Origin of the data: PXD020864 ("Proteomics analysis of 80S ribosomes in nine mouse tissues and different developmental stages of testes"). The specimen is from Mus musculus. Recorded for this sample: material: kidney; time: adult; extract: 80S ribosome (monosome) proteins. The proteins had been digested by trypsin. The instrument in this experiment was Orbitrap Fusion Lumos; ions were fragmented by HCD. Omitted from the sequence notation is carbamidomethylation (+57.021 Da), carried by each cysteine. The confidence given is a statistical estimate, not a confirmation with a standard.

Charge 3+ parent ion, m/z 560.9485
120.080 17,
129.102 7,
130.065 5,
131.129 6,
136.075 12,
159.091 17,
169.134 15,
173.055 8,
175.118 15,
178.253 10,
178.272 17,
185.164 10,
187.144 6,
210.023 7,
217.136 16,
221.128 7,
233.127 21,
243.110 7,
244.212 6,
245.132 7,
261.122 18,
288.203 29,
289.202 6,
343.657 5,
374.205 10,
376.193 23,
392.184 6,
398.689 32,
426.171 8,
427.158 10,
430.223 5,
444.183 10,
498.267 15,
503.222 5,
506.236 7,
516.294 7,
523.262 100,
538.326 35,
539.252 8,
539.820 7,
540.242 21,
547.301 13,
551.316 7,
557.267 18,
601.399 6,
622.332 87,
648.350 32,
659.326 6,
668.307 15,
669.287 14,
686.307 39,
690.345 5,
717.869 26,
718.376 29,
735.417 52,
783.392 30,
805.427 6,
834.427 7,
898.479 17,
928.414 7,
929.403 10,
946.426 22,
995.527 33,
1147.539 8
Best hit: QNSNIEPYLVFSNR (firm)
Modifications: none
Elemental formula: C74H113N21O24
Theoretical neutral mass: 1679.8267 Da
Explained intensity: 57%
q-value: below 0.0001
Order not fixed by the main ion series: Q1-N2, S3-N4, S12-N13
Peak assignments:
| m/z | ion |
|---|---|
| 523.262 | y4 |
| 622.332 | y5 |
| 735.417 | y6 |
| 686.307 | b6 |
| 995.527 | y8 |
| 376.193 | y3 |
| 946.426 | b8 |
| 233.127 | internal-PY-CO |
| 540.242 | b5-NH3 |
| 261.122 | internal-PY |
| 557.267 | b5 |
| 120.080 | imm(F) |
| 898.479 | y7 |
| 668.307 | b6-H2O |
| 498.267 | y8++ |
| 175.118 | y1 |
| 669.287 | b6-NH3 |
| 136.075 | imm(Y) |
| 374.205 | internal-PYL |
| 929.403 | b8-NH3 |
| 444.183 | b4 |
| 427.158 | b4-NH3 |
| 426.171 | b4-H2O |
| 539.252 | b5-H2O |
| 928.414 | b8-H2O |
| 243.110 | b2 |
| 506.236 | y4-NH3 |